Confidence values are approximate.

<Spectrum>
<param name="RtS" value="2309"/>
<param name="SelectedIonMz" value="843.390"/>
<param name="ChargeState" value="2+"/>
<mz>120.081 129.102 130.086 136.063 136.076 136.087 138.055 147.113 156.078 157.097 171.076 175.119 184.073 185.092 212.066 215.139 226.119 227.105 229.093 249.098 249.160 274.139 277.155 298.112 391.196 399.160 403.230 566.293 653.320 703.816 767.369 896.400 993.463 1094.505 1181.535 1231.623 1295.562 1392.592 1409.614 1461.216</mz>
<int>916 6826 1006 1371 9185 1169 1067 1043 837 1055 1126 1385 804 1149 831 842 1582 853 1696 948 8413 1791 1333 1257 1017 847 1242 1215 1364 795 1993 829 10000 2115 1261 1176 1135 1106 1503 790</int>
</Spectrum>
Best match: YINNSTPENSYRVE
How sure: secure, 99%
Modifications: none; Formula: C72H108N20O27; Intensity explained: 59%; Cleavages seen: 10 of 13; Precursor neutral mass: 1684.765 Da; Peptide ends: one end was not made by the enzyme; Order taken from the database: Y1-I2, R12-E14
Marked peaks:
993.463	y8
136.076	immonium Y
249.160	a2
1094.505	y9
767.369	y6
229.093	internal NN
1409.614	y12
653.320	y5
277.155	b2
1181.535	y10
403.230	y3
566.293	y4
1295.562	y11
1392.592	y12-17
391.196	b3
896.400	y7

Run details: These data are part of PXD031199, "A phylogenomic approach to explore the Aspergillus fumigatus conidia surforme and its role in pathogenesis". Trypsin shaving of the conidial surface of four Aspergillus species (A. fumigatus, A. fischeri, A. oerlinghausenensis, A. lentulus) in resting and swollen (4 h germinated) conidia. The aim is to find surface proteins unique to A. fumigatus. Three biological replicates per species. Conditions of this sample: material: conidial surface peptides (trypsin shaving); medium: potato dextrose agar. The digest was prepared with trypsin. Spectrometer: Q Exactive HF.